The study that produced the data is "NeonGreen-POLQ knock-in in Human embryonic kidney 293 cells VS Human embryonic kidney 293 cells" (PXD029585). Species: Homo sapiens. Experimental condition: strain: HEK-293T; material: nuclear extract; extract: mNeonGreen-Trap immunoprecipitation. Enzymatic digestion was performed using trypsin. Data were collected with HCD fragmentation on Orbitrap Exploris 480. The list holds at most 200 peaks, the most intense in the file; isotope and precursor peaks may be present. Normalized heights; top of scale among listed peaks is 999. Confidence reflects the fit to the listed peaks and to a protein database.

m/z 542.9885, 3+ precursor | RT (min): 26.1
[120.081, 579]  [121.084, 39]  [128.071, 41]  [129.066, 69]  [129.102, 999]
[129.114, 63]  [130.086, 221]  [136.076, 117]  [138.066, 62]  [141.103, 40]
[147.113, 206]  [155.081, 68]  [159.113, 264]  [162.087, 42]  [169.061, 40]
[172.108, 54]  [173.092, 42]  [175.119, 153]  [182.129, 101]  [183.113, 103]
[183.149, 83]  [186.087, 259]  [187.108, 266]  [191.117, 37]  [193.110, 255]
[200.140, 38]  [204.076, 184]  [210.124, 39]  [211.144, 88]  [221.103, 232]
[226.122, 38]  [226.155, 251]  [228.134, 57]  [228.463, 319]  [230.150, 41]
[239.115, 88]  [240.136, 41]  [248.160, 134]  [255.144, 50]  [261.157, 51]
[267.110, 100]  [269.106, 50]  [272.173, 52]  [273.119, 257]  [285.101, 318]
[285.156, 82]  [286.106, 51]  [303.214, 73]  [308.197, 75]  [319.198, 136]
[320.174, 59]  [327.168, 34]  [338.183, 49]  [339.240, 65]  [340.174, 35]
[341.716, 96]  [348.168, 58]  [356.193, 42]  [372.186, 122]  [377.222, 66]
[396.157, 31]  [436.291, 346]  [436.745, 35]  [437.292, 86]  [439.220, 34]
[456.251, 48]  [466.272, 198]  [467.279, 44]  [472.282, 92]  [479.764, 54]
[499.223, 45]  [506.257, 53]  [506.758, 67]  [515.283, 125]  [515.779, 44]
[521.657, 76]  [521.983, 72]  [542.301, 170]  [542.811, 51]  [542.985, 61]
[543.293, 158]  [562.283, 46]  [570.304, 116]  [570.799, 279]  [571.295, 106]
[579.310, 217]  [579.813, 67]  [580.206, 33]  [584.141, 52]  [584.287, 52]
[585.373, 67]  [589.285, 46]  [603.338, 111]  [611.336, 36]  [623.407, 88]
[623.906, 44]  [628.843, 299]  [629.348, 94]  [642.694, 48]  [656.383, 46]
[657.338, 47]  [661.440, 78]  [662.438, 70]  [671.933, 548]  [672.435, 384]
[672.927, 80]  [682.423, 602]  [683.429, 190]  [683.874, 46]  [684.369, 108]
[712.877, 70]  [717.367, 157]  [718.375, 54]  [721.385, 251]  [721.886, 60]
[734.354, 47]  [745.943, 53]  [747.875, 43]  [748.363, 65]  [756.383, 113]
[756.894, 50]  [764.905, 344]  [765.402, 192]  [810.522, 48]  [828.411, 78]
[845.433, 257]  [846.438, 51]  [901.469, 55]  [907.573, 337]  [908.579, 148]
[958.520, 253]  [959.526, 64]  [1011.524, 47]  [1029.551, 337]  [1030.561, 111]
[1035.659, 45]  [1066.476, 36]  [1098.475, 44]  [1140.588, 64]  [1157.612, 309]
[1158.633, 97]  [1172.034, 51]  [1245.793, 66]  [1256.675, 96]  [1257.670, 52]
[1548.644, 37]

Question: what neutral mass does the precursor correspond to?
From (m/z − 1.00728) × 3 we get 1625.944 Da.

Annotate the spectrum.
* 129.114 = immonium R
* 175.119 = y1
* 221.103 = b2-CH4SO
* 228.134 = y4-NH3++
* 255.144 = y2-NH3
* 272.173 = y2
* 285.101 = b2
* 286.106 = b2 13C
* 341.716 = y6++
* 356.193 = y3-NH3
* 472.282 = y4
* 521.657 = parent-CH4SO+++
* 542.985 = parent+++
* 585.373 = y5
* 623.407 = y11++
* 623.906 = y11++ 13C
* 671.933 = y12++
* 672.435 = y12++ 13C
* 682.423 = y6
* 683.429 = y6 13C
* 810.522 = y7
* 907.573 = y8
* 908.579 = y8 13C
* 1035.659 = y9
* 1245.793 = y11

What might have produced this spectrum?
HM[Oxidation]PPLKPKPLVTPR (confidence 99%)
Another precursor seems to contribute: VSGQVQALQNHYRK, 3+, precursor 543.29. Ions: y1 147.113, b2 187.108, y2 303.214, b4 372.186, y4 603.338, y6 845.433, y7 958.520, y9 1157.612